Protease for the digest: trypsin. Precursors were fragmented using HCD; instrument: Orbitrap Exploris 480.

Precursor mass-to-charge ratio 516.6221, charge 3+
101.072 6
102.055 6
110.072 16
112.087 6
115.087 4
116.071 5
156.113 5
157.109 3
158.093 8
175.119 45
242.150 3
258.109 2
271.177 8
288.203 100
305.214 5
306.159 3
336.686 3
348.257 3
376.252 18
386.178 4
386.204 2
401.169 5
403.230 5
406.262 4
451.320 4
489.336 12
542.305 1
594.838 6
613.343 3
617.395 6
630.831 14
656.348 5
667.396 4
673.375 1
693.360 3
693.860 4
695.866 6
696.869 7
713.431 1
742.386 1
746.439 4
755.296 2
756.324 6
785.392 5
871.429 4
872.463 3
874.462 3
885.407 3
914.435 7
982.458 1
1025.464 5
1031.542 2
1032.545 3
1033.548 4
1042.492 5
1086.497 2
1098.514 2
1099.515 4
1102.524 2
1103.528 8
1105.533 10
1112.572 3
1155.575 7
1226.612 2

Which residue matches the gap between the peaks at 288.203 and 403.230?
It works out to 115.027, which fits aspartate (D) (residue mass 115.027).

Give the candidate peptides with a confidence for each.
(tmtpro)-ALQEENRDLR (confidence 99%)

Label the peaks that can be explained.
175.119	y1
288.203	y2
403.230	y3
673.375	y5
376.252	b1
489.336	b2
617.395	b3
746.439	b4
630.831	b8++
157.109	y1-H2O
158.093	y1-NH3
271.177	y2-NH3
386.204	y3-NH3
542.305	y4-NH3
656.348	y5-NH3
785.392	y6-NH3
914.435	y7-NH3
1042.492	y8-NH3
1155.575	y9-NH3
348.257	a1
242.150	internal LQ
258.109	internal QE
386.178	internal NRD
101.072	imm Q
102.055	imm E
112.087	imm R-NH3
305.214	whole tag

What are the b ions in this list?
b1, b2, b3, b4 and b8.